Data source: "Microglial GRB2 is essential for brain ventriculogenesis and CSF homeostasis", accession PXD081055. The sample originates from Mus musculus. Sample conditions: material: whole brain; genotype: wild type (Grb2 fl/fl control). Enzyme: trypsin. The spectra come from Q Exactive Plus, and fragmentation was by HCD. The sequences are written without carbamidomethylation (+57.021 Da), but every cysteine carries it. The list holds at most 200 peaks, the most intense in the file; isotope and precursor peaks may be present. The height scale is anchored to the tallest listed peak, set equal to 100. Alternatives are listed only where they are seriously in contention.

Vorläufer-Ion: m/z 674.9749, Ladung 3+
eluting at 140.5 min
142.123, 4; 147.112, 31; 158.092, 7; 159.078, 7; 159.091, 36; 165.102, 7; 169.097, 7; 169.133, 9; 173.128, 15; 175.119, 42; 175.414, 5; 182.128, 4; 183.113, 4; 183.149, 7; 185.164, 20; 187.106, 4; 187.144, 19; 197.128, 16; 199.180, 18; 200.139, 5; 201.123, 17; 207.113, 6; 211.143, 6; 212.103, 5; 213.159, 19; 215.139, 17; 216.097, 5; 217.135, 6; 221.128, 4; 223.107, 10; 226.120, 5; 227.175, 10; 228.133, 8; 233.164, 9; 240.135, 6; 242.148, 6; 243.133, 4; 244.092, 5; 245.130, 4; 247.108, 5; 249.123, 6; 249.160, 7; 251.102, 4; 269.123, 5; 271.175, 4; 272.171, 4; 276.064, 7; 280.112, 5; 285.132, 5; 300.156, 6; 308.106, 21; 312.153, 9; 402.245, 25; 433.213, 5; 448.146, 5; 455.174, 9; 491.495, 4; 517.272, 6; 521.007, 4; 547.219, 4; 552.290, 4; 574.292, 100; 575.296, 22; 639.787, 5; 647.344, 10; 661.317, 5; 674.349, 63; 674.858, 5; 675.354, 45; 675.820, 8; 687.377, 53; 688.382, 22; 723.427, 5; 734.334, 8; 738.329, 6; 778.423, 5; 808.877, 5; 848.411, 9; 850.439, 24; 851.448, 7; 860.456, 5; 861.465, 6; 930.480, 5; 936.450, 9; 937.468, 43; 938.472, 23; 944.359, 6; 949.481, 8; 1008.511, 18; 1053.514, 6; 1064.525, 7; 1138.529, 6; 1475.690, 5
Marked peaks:
y1-NH3	158.092
y1	175.119
y2-NH3	271.175
a2	280.112
b2	308.106
y3	402.245
internal TCDA	448.146
b3	455.174
y4	517.272
y5	574.292
y5 isotope	575.296
y6	687.377
y6 isotope	688.382
y7	850.439
y7 isotope	851.448
y8	937.468
y8 isotope	938.472
b7	944.359
y9	1008.511
Hits:
1. FCFLTCDAASYLGDNLR - very high
Chemical formula: C88H131N23O28S2 | Error: +2.6 ppm | Explained intensity: 39% | From protein: Protein furry homolog (Fry, E9Q8I9) | Residues the ladder does not order: F1-C2, L4-D7, N15-L16